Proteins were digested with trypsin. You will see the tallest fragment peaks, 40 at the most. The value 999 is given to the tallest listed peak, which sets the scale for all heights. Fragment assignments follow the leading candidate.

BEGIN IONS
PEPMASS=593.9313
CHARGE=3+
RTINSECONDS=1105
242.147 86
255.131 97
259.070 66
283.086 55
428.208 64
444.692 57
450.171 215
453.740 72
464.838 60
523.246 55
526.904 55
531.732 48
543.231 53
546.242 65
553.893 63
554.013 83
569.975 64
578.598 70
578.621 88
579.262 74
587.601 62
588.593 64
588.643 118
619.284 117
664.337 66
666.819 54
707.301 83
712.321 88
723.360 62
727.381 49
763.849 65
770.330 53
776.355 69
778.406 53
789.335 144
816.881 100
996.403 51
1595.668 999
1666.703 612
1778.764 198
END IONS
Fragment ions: y_3 = 450.171, y_6 = 707.301, y_8 = 996.403, y_10²⁺ = 619.284, y_12²⁺ = 712.321, y_14 = 1595.668, y_15 = 1666.703, b_3 = 242.147, b_5 = 428.208, b_6 = 543.231, y_14-H2O²⁺ = 789.335, b_11-NH3²⁺ = 579.262
Proposed peptide: LAGDADLKC(cam)ETGVDC(cam)R 0.99
Mods: carbamidomethylation on C9 and carbamidomethylation on C15 | Explained intensity: 56% | Cleavages seen: 9 of 15 | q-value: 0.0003 | Precursor neutral mass: 1778.772 Da | Cleavage: one end was not made by the enzyme | Residues whose order the peaks leave open: L7-K8, C9-E10, T11-V13, D14-R16